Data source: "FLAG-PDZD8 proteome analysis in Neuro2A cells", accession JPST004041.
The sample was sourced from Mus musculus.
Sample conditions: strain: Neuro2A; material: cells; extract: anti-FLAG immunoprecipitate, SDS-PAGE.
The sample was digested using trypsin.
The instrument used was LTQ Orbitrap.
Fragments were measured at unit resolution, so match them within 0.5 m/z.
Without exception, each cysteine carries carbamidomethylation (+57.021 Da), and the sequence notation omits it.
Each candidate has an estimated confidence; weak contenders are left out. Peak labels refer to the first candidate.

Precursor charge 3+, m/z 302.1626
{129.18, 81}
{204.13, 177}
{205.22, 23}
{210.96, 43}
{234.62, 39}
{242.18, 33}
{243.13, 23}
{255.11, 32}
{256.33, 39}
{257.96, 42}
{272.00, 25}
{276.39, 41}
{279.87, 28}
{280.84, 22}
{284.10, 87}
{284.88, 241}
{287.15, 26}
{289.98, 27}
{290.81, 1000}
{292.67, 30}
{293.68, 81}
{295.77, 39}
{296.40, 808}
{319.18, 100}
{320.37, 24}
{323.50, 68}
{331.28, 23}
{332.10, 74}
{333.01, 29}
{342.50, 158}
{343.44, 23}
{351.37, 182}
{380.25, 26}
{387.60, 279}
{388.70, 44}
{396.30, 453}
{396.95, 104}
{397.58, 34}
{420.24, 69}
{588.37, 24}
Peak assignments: {"129.18": "y1-H2O", "204.13": "y2", "242.18": "b2", "284.88": "b5-H2O^2", "293.68": "b5^2", "296.40": "parent-H2O^3", "319.18": "y3", "351.37": "b6^2", "387.60": "y7-H2O^2 or y7-NH3^2", "396.30": "y7^2", "420.24": "y4"}
Proposed peptide: LKDQTDGK
Confidence: 0.95
PTMs: none | Molecular formula: C37H65N11O15 | Monoisotopic mass: 903.4662 Da | Precursor error: -0.2 ppm | Intensity explained: 53% | Protein: Monofunctional C1-tetrahydrofolate synthase, mitochondrial (Mthfd1l, Q3V3R1) | Taxon: Mus musculus